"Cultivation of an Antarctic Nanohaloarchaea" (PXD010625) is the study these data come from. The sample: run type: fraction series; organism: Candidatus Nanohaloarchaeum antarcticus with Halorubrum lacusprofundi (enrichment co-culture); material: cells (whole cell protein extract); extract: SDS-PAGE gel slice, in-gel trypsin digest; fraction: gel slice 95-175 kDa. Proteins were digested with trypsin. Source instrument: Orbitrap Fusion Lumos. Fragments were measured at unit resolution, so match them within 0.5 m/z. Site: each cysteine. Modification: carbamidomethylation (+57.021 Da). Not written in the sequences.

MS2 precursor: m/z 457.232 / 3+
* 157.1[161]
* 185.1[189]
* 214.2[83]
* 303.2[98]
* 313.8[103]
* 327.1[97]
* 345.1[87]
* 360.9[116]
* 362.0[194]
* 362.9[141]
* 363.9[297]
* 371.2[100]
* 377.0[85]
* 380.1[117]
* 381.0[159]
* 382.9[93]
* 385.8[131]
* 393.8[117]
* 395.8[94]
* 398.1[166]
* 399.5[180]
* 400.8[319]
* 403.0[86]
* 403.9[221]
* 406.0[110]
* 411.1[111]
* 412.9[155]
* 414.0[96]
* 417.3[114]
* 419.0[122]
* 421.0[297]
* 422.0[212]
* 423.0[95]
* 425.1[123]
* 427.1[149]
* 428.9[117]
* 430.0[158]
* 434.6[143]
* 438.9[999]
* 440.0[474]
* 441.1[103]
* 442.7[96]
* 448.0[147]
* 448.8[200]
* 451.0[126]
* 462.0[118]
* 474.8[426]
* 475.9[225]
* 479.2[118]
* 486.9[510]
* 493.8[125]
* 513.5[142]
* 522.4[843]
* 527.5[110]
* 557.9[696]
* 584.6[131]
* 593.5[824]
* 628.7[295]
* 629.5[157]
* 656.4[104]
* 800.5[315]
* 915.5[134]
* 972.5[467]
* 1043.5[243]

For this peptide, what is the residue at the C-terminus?
R = arginine.

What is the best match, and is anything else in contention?
LAAAAGDGSESHKR
Conf.: secure, 99%

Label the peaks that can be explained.
y2+ at 303.2, y4+ at 527.5, y5+ at 656.4, y7+ at 800.5, y7++ at 400.8, y8+ at 915.5, y9+ at 972.5, y9++ at 486.9, y10+ at 1043.5, y10++ at 522.4, y11++ at 557.9, y12++ at 593.5, y13++ at 628.7, b2+ at 185.1, b4+ at 327.1, b5+ at 398.1, a2+ or y1-H2O+ at 157.1

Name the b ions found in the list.
b2, b4 and b5.

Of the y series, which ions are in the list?
y2, y4, y5, y7, y8, y9, y10, y11, y12 and y13.